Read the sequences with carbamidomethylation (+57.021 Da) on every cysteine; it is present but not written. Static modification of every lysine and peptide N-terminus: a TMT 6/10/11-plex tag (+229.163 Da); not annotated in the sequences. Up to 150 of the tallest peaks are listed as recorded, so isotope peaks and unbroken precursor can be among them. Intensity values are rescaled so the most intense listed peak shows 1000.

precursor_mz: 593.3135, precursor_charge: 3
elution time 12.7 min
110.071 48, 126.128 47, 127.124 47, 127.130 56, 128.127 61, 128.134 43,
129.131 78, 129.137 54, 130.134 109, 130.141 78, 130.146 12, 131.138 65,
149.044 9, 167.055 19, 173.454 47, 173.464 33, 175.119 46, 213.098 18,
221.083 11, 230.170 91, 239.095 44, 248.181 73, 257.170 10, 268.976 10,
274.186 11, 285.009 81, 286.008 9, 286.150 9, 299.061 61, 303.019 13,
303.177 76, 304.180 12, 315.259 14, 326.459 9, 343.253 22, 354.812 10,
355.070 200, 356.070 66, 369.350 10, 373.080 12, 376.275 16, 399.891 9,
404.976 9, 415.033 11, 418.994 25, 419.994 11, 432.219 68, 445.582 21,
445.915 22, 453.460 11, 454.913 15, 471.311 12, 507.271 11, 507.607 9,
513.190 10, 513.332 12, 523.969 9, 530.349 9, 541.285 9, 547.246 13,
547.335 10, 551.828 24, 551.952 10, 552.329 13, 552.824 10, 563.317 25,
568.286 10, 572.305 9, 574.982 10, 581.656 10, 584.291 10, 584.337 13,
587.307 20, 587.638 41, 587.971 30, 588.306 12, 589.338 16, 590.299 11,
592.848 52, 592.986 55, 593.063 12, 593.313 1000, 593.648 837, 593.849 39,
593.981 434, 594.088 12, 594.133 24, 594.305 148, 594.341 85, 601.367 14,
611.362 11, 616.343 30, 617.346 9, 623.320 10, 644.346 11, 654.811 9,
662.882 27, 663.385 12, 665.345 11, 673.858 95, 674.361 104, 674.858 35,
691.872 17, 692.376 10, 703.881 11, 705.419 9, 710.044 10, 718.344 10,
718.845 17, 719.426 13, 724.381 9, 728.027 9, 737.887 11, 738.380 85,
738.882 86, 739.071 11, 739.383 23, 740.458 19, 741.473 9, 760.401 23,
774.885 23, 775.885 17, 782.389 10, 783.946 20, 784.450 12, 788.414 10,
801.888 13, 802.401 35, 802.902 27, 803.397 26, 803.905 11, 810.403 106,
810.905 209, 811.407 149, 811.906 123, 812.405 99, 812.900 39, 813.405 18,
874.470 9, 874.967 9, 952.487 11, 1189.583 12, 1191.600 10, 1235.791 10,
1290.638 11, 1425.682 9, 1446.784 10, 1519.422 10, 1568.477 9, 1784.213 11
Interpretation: LQNCKEDEQR
Confidence: very strong
Chemical formula: C67[13C]8H126N20[15N]2O25S | Theoretical neutral mass: 1776.9194 Da | Matched intensity: 59% | Bonds covered: 7 of 9 | Protein: Oxysterol-binding protein-related protein 9 (OSBPL9, Q96SU4) | Residues: 144-153 | Protein's organism: Homo sapiens | Precursor neutral mass: 1776.919 Da | Stretches of unproven order: N3-K5
Assignments: 593.313 [prec^3]; 593.648 [prec^3 13C]; 593.981 [prec^3 13C2]; 130.134 [reporter]; 674.361 [b7^2 13C]; 673.858 [b7^2]; 230.170 [whole tag]; 738.882 [b8^2 13C]; 738.380 [b8^2]; 129.131 [reporter]; 130.141 [reporter]; 303.177 [y2]; 432.219 [y3]; 131.138 [reporter]; 128.127 [reporter]; 127.130 [reporter]; 129.137 [reporter]; 126.128 [reporter]; 127.124 [reporter]; 175.119 [y1]; 128.134 [reporter]; 587.638 [prec-NH3^3]; 674.858 [b7^2 13C2]; 802.401 [b9^2]; 616.343 [b6^2]; 587.971 [prec-NH3^3 13C]; 802.902 [b9^2 13C]; 803.397 [b9^2 13C2]; 551.828 [b5^2]; 739.383 [b8^2 13C2]; 760.401 [internal QNCK]; 343.253 [b1]; 587.307 [prec-H2O^3]; 718.845 [y9^2 13C]; 315.259 [a1]; 547.246 [y4]; 552.329 [b5^2 13C]; 130.146 [reporter]; 304.180 [y2 13C]; 471.311 [b2]; 588.306 [prec-NH3^3 13C2]; 665.345 [b7-NH3^2]; 803.905 [b9^2 13C3]; 718.344 [y9^2]; 286.150 [y2-NH3]

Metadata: The specimen is from Homo sapiens. Experimental condition: material: sperm from semen; clinical group: normal. Enzyme used for proteolysis: trypsin. Mass spectrometer Orbitrap Fusion, fragmentation HCD.